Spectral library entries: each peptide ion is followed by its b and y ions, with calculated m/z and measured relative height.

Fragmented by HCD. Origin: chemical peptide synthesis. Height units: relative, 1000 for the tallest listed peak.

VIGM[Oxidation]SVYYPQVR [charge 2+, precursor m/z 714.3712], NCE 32
-----
175.119	146 "y1",
213.160	117 "b2",
270.181	212 "b3",
274.187	22 "y2",
499.299	463 "y4",
504.249	25 "b5",
662.362	292 "y5",
825.425	1000 "y6",
924.494	184 "y7",
1011.526	392 "y8",
1026.496	63 "b9",
1215.583	150 "y10"
-----

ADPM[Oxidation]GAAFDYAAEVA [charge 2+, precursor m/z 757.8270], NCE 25
-----
187.071	107 "b2",
189.123	1000 "y2",
431.159	271 "b4",
559.218	927 "b6",
630.255	613 "b7",
777.324	374 "b8",
892.351	230 "b9",
1055.414	469 "b10",
1126.451	614 "b11",
1197.488	279 "b12",
1326.531	886 "b13"
-----

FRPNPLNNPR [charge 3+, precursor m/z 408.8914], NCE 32
-----
175.119	76 "y1",
258.140	30 "b4++",
272.172	113 "y2",
304.177	62 "b2",
306.666	74 "b5++",
355.701	20 "y6++",
386.215	66 "y3",
401.230	8 "b3",
500.258	748 "y4",
515.273	1000 "b4",
613.342	65 "y5",
710.394	25 "y6"
-----

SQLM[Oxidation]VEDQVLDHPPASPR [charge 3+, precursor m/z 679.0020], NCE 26
-----
175.119	13 "y1",
180.106	46 "y3++",
216.098	816 "b2",
272.172	16 "y2",
312.677	63 "y6++",
329.182	231 "b3",
359.204	13 "y3",
381.206	57 "y7++",
438.720	29 "y8++",
476.217	155 "b4",
495.262	70 "y9++",
527.294	44 "y5",
544.796	18 "y10++",
575.286	77 "b5",
608.825	104 "y11++",
624.346	362 "y6",
666.339	221 "y12++",
706.330	16 "b12++",
730.860	638 "y13++",
761.405	80 "y7",
780.394	876 "y14++",
853.912	817 "y15++",
876.432	44 "y8",
910.454	1000 "y16++",
947.414	17 "b8",
989.516	42 "y9"
-----

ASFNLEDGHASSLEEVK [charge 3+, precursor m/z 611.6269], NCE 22
-----
147.113	19 "y1",
159.076	301 "b2",
246.181	59 "y2",
306.145	31 "b3",
309.179	2 "y5++",
352.695	2 "y6++",
420.188	86 "b4",
431.729	2 "y8++",
486.215	16 "b9++",
500.259	15 "y9++",
504.266	14 "y4",
521.733	14 "b10++",
528.770	134 "y10++",
533.272	93 "b5",
565.249	9 "b11++",
586.283	229 "y11++",
608.765	3 "b12++",
617.350	7 "y5",
650.804	934 "y12++",
662.314	15 "b6",
665.307	2 "b13++",
704.383	21 "y6",
707.346	633 "y13++",
729.828	6 "b14++",
764.368	1000 "y14++",
777.341	15 "b7",
791.415	42 "y7",
794.350	21 "b15++",
837.902	978 "y15++",
843.884	14 "b16++",
862.452	31 "y8",
881.418	228 "y16++",
971.422	4 "b9",
999.511	3 "y9",
1056.532	6 "y10",
1171.559	7 "y11",
1300.602	5 "y12"
-----

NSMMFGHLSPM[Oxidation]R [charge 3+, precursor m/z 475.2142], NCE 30
-----
175.119	220 "y1",
202.082	258 "b2",
210.107	29 "y3++",
333.123	57 "b3",
378.695	406 "y6++",
407.205	523 "y7++",
419.207	416 "y3",
480.740	773 "y8++",
506.239	602 "y4",
546.260	1000 "y9++",
611.780	402 "y10++",
619.323	573 "y5",
655.296	304 "y11++",
756.382	41 "y6",
813.404	293 "y7",
960.472	113 "y8"
-----

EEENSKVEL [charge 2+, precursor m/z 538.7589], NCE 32
-----
132.102	1000 "y1",
259.092	363 "b2",
261.145	114 "y2",
360.213	67 "y3",
388.135	34 "b3",
474.238	14 "y8++",
488.308	277 "y4",
502.178	19 "b4",
575.340	444 "y5",
589.210	49 "b5",
689.383	376 "y6",
717.305	37 "b6",
816.373	160 "b7",
818.425	333 "y7",
945.416	111 "b8",
947.468	43 "y8"
-----

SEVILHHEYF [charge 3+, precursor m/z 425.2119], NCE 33
-----
166.086	1000 "y1",
217.082	537 "b2",
316.150	97 "b3",
329.150	111 "y2",
595.251	180 "y4",
679.377	52 "b6",
732.310	96 "y5",
816.436	75 "b7",
845.394	71 "y6"
-----

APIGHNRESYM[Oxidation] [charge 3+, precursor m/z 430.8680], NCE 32
-----
166.053	1000 "y1",
169.097	232 "b2",
329.117	112 "y2",
373.706	26 "b7++",
438.228	70 "b8++",
476.701	224 "y7++",
481.744	108 "b9++",
505.211	239 "y8++",
561.753	220 "y9++",
563.275	28 "b10++",
610.280	120 "y10++",
701.292	47 "y5",
815.335	217 "y6",
952.394	69 "y7",
1009.416	187 "y8",
1122.500	32 "y9"
-----

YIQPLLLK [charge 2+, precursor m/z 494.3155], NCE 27
-----
147.113	127 "y1",
260.197	137 "y2",
277.155	439 "b2",
356.242	37 "y6++",
373.281	66 "y3",
405.213	208 "b3",
412.784	69 "y7++",
486.365	23 "y4",
583.418	1000 "y5",
711.476	833 "y6",
824.560	150 "y7"
-----

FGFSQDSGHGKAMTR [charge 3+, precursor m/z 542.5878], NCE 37
-----
175.119	368 "y1",
205.097	444 "b2",
276.167	116 "y2",
400.713	158 "y7++",
407.207	110 "y3",
429.224	41 "y8++",
472.740	441 "y9++",
478.244	349 "y4",
530.254	350 "y10++",
594.283	213 "y11++",
606.339	141 "y5",
637.799	1000 "y12++",
663.361	734 "y6",
711.333	210 "y13++",
739.844	482 "y14++",
800.420	242 "y7",
857.441	264 "y8",
944.473	318 "y9",
1059.500	380 "y10"
-----

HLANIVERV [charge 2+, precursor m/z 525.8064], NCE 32
-----
118.086	17 "y1",
251.150	517 "b2",
274.187	46 "y2",
322.187	29 "b3",
403.230	28 "y3",
436.230	26 "b4",
467.267	54 "b8++",
502.298	76 "y4",
549.314	40 "b5",
615.382	49 "y5",
729.425	159 "y6",
800.462	1000 "y7",
913.547	414 "y8"
-----

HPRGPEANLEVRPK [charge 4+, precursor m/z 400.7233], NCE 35
-----
147.113	54 "y1",
196.114	13 "b3++",
224.624	22 "b4++",
235.119	69 "b2",
244.166	135 "y2",
250.171	131 "y4++",
273.151	23 "b5++",
314.692	7 "y5++",
337.672	215 "b6++",
371.235	176 "y6++",
373.191	333 "b7++",
391.220	11 "b3",
400.267	214 "y3",
428.256	12 "y7++",
430.212	1000 "b8++",
448.242	16 "b4",
452.909	19 "b12+++",
485.260	17 "b13+++",
486.754	111 "b9++",
488.276	17 "y13+++",
499.335	707 "y4",
551.275	28 "b10++",
605.333	7 "y11++",
628.378	414 "y5",
674.337	61 "b6",
741.462	63 "y6",
745.374	105 "b7",
855.505	18 "y7",
859.417	106 "b8"
-----